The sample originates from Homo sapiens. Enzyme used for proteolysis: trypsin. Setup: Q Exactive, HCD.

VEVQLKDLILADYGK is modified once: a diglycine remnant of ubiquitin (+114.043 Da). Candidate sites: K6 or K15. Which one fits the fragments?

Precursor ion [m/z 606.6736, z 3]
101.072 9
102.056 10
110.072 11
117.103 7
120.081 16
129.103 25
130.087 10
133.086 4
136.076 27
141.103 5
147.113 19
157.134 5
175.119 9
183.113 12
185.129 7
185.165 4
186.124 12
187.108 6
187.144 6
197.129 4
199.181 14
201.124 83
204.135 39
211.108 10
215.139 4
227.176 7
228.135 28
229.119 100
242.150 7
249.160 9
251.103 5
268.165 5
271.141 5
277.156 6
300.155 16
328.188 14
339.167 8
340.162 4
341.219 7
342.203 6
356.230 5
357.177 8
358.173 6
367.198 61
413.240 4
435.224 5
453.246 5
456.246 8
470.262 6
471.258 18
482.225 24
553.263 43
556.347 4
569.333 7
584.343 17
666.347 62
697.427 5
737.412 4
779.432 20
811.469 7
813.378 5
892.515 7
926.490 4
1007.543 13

The modified residue is K6: VEVQLK(gg)DLILADYGK. The evidence from y3 at 367.198, y5 at 553.263 and y6 at 666.347 fits K6 and not K15.

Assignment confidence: 0.99
Labelled peaks: 147.113 is y1 | 204.135 is y2 | 367.198 is y3 | 482.225 is y4 | 553.263 is y5 | 666.347 is y6 | 779.432 is y7 | 892.515 is y8 | 1007.543 is y9 | 229.119 is b2 | 328.188 is b3 | 456.246 is b4 | 569.333 is b5 | 811.469 is b6 | 926.490 is b7 | 129.103 is y1-H2O | 130.087 is y1-NH3 | 186.124 is y2-H2O | 187.108 is y2-NH3 | 211.108 is b2-H2O | 201.124 is a2 | 157.134 is LA-CO internal | 185.129 is LA internal | 199.181 is LI-CO internal | 227.176 is LI internal | 228.135 is VQ internal | 242.150 is QL internal | 300.155 is LAD internal | 339.167 is EVQ-H2O internal | 341.219 is VQL internal | 342.203 is DLI internal | 356.230 is LK(gg) internal | 357.177 is EVQ internal | 358.173 is K(gg)D internal | 413.240 is ILAD internal | 470.262 is EVQL internal | 471.258 is LK(gg)D internal | 584.343 is LK(gg)DL internal | 101.072 is immonium Q | 102.056 is immonium E | 136.076 is immonium Y